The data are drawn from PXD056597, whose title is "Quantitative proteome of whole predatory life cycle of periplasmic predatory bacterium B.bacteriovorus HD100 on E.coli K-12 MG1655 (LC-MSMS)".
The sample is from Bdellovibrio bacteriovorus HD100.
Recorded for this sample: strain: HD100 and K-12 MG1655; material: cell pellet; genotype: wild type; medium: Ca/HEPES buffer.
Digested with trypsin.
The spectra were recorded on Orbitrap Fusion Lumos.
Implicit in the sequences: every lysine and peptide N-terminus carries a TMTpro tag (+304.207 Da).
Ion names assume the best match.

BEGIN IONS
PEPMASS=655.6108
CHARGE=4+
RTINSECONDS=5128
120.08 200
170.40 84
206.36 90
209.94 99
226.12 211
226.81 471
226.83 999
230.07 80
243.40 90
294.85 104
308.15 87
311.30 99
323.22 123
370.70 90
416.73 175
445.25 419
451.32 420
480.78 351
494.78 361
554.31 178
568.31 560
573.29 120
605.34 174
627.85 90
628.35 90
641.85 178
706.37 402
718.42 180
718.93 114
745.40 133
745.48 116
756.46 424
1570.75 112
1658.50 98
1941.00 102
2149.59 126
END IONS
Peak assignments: 120.08 is immonium F, 226.12 is internal-PQ, 416.73 is b4^2, 445.25 is b5^2, 451.32 is y1, 494.78 is b6^2, 568.31 is b7^2, 605.34 is b2, 641.85 is b8^2, 706.37 is b9^2, 718.42 is b3, 756.46 is y4
Peptide: YHLNGVFFELNPQTGFK
Certainty: firm, 99%
Other candidates: none close
Mods: only the fixed ones
Molecular formula: C112[13C]14H185N25[15N]4O31
Precursor mass error: -0.1 ppm
Bonds covered: 10 of 16
Measured neutral mass: 2618.414 Da